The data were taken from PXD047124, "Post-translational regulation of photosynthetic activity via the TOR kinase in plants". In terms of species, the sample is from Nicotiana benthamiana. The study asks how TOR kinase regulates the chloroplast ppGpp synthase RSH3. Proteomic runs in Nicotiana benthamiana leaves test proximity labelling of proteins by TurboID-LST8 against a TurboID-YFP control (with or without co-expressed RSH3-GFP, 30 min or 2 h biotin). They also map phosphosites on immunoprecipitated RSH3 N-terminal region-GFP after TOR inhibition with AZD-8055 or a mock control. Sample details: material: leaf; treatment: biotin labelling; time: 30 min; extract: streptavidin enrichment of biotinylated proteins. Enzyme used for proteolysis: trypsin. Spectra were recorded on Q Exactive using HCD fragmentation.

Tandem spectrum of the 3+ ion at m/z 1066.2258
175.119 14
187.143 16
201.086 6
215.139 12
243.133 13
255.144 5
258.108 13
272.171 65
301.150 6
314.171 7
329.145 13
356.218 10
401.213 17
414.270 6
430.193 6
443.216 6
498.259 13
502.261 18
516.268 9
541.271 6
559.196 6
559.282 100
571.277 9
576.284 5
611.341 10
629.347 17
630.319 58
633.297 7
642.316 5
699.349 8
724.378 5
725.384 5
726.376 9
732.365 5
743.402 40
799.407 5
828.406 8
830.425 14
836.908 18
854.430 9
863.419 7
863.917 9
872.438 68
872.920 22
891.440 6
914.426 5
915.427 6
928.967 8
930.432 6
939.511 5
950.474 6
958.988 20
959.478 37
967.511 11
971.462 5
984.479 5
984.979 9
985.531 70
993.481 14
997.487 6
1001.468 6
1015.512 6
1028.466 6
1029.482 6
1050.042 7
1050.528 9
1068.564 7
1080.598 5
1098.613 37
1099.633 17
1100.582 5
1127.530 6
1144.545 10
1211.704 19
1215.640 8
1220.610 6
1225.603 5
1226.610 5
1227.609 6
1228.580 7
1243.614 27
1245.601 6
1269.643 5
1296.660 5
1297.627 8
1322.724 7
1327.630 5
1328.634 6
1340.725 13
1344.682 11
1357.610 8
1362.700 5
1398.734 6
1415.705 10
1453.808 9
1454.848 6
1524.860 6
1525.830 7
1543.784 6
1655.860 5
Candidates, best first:
1. TLTEALNSGQEVTAQEALELLIELAGTEPR, almost certain
Formula: C137H230N36O51; Calculated mass: 3195.6511 Da; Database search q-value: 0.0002; From protein: Importin-5-like (LOC107829057, A0A1S4DF56); Measured neutral mass: 3195.656 Da; Order taken from the database: T1-L2, T3-A5, G9-Q10, Q15-E16, E23-L24
Fragment annotation: 175.119 is y1, 187.143 is a2, 201.086 is internal EA, 215.139 is b2, 243.133 is internal LE, 255.144 is y2-NH3, 258.108 is internal QE, 272.171 is y2, 301.150 is internal TAQ, 314.171 is internal EAL, 329.145 is internal AQE, 356.218 is internal LEL, 401.213 is y3, 430.193 is internal TAQE, 443.216 is internal EALE, 498.259 is b5-H2O, 502.261 is y4, 516.268 is b5, 541.271 is y5-H2O, 559.282 is y5, 611.341 is b6-H2O, 629.347 is b6, 630.319 is y6, 725.384 is b7-H2O, 726.376 is b7-NH3, 743.402 is b7, 830.425 is b8, 854.430 is y8-H2O, 872.438 is y8, 967.511 is y9-H2O, 985.531 is y9, 997.487 is b10-H2O, 1015.512 is b10, 1080.598 is y10-H2O, 1098.613 is y10, 1127.530 is b11-NH3, 1144.545 is b11, 1211.704 is y11, 1225.603 is b12-H2O, 1226.610 is b12-H2O 13C, 1227.609 is b12-H2O 13C2, 1243.614 is b12, 1322.724 is y12-H2O, 1327.630 is b13-NH3, 1328.634 is b13-NH3 13C, 1340.725 is y12, 1344.682 is b13, 1415.705 is b14, 1453.808 is y13, 1524.860 is y14